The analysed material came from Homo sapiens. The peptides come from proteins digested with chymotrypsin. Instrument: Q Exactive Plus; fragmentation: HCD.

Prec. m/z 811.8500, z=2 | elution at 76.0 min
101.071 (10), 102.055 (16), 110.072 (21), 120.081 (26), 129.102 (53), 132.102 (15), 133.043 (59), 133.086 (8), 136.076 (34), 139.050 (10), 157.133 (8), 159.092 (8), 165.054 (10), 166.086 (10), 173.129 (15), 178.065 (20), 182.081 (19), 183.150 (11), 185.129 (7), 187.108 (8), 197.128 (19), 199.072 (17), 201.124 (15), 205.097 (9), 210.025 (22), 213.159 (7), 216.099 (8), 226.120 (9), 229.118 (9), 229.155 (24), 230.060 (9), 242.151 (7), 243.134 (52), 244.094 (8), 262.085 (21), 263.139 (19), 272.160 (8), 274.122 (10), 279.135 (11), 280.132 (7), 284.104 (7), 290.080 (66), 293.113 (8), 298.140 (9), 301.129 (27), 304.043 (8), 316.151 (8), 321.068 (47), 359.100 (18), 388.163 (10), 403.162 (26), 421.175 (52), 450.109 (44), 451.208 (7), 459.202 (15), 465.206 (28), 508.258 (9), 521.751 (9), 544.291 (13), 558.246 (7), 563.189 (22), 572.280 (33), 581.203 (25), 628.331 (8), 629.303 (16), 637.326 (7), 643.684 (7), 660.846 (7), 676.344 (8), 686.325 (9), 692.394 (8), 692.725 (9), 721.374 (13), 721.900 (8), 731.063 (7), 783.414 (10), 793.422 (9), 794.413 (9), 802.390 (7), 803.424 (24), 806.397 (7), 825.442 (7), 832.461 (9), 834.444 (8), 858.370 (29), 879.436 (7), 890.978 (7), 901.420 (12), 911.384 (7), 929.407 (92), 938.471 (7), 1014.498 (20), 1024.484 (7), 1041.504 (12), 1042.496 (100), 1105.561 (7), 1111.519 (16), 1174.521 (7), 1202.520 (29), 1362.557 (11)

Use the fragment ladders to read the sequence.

The neutral mass of the precursor (m/z 811.8500, 2+) is 1621.685 Da.

Start at 19.018 (water plus a proton) and follow the y series from the C-terminus:
y1 132.102: +113.084 = L/I
y3 421.175: +289.073 = a gap that may be C(+57.02) + E (this step gives no order)
y4 581.203: +160.028 = C(+57.02)
Gap between the last y ion and the whole peptide (MH+): 1041.49 = unidentified residues

We read the b series from the N-terminus, starting from a proton (1.007):
b2 301.129: +300.122 = a gap that may be H + Y, or N + W (this step gives no order)
b3 388.163: +87.034 = S
b4 459.202: +71.039 = A
b5 572.280: +113.078 = L/I
b6 629.303: +57.023 = G
b7 686.325: +57.022 = G
b9 858.370: +172.045 = a gap that may be D + G (this step gives no order)
b10 929.407: +71.037 = A
b11 1042.496: +113.089 = L/I
b12 1202.520: +160.024 = C(+57.02)
b13 1362.557: +160.037 = C(+57.02)
MH+ less water exceeds the last b ion by 242.13, corresponding to a gap that may be E + L/I, or K + N (this step gives no order)

b 1362.557 plus y 132.102 differs from the neutral mass plus two protons by 129.04 = E

From these steps alone: [gap 300.122]SALGG[gap 172.045]ALC(cam)C(cam)EL. L stands for leucine or isoleucine, which have the same mass.

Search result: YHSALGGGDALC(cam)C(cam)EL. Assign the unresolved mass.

300.122 Da is YH, whose residues add up to 300.122.
172.045 Da is GD, whose residues add up to 172.048.
Peptide mass: 1621.686 Da (calculated).

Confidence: 0.99
Peak annotations: 102.055 is imm. E | 110.072 is imm. H | 132.102 is y1 | 133.043 is imm. C(cam) | 136.076 is imm. Y | 242.151 is internal ALG | 243.134 is y2-H2O | 244.094 is internal GDA | 272.160 is internal SAL | 301.129 is b2 | 388.163 is b3 | 403.162 is y3-H2O | 421.175 is y3 | 450.109 is internal C(cam)C(cam)E | 459.202 is b4 | 465.206 is b10++ | 521.751 is b11++ | 544.291 is a5 | 563.189 is y4-H2O | 572.280 is b5 | 581.203 is y4 | 629.303 is b6 | 686.325 is b7 | 858.370 is b9 | 901.420 is a10 | 911.384 is b10-H2O | 929.407 is b10 | 1014.498 is a11 | 1024.484 is b11-H2O | 1042.496 is b11 | 1202.520 is b12 | 1362.557 is b13